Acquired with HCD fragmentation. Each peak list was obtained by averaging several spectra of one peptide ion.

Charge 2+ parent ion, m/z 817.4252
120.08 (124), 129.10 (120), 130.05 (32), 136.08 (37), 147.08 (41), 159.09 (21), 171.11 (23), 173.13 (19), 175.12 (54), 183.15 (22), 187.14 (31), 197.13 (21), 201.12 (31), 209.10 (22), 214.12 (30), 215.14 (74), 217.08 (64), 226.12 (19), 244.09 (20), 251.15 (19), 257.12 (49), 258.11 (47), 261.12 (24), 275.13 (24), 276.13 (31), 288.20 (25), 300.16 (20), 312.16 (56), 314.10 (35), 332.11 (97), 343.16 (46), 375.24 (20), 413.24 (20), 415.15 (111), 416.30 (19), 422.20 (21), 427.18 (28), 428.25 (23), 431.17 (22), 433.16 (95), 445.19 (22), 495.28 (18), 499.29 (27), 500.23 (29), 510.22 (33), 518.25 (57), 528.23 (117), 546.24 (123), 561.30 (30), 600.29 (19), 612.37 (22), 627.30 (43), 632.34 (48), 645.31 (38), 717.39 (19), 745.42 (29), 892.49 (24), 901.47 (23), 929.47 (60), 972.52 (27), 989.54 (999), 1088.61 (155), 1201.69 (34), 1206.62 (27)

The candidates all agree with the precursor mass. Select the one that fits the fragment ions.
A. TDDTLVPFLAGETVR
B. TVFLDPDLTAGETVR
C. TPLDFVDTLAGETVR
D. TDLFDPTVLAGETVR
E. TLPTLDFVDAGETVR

Answer: A
Ion types: b and y; matched: 15 for A, 7 for B, 5 for C, 6 for D and 6 for E.

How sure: 0.99
Fragment annotation:
| m/z | ion |
|---|---|
| 175.12 | y1 |
| 375.24 | y3 |
| 561.30 | y5 |
| 632.34 | y6 |
| 745.42 | y7 |
| 892.49 | y8 |
| 989.54 | y9 |
| 495.28 | y9^2 |
| 1088.61 | y10 |
| 1201.69 | y11 |
| 217.08 | b2 |
| 332.11 | b3 |
| 433.16 | b4 |
| 546.24 | b5 |
| 645.31 | b6 |
| 972.52 | y9-NH3 |
| 314.10 | b3-H2O |
| 415.15 | b4-H2O |
| 528.23 | b5-H2O |
| 627.30 | b6-H2O |
| 518.25 | a5 |
| 173.13 | internal TV-CO |
| 187.14 | internal TL-CO |
| 197.13 | internal VP |
| 201.12 | internal TV |
| 215.14 | internal TL |
| 258.11 | internal AGE |
| 445.19 | internal DDTL |
| 120.08 | imm F |